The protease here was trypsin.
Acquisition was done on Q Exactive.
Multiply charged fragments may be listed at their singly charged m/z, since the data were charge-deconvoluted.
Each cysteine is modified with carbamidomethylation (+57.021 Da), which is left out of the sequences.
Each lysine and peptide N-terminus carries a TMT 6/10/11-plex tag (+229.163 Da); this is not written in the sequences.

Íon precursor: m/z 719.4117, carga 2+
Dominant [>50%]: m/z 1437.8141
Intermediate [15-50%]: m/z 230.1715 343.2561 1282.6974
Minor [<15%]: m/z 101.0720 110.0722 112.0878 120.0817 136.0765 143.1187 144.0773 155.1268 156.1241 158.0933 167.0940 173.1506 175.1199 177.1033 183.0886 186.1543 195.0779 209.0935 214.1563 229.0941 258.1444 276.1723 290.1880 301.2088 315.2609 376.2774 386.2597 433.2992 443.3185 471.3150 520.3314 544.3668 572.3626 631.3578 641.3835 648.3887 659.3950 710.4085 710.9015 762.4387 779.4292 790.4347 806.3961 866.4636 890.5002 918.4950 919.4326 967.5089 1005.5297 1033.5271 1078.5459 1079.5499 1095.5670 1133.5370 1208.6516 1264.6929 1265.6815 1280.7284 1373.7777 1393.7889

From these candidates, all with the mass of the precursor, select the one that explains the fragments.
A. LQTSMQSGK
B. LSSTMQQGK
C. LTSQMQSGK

The answer is A. Matching the b and y ions to the spectrum gives 15 for A, 5 for B and 11 for C.

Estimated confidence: 99%
Peak identities:
- y1, 376.2774
- y2, 433.2992
- y3, 520.3314
- y4, 648.3887
- y5, 779.4292
- y6, 866.4636
- y7, 967.5089
- y8, 1095.5670
- b1, 343.2561
- b2, 471.3150
- b3, 572.3626
- b4, 659.3950
- b5, 790.4347
- b6, 918.4950
- b7, 1005.5297
- y4-NH3, 631.3578
- y8-NH3, 1078.5459
- b4-H2O, 641.3835
- a1, 315.2609
- a2, 443.3185
- a3, 544.3668
- a5, 762.4387
- a6, 890.5002
- p-H2O++, 710.4085
- p-NH3++, 710.9015
- p, 1437.8141
- imm Q, 101.0720
- tag ion, 230.1715